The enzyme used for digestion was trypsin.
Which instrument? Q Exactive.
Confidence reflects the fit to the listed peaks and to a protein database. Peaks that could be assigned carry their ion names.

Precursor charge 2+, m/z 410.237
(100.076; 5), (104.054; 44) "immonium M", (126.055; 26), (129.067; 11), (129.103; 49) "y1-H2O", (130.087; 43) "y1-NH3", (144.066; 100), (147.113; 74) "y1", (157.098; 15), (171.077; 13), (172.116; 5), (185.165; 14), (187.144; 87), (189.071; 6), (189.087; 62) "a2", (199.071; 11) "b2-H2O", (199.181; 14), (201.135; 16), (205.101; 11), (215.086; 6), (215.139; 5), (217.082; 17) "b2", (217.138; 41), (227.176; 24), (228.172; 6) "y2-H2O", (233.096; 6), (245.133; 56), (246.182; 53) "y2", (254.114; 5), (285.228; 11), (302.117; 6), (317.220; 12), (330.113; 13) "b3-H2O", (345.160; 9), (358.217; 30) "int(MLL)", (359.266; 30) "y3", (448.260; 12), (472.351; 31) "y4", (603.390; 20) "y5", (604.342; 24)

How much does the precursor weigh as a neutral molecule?
818.459 Da, i.e. (m/z − 1.00728) × 2.

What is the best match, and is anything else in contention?
DTMLLVK 99%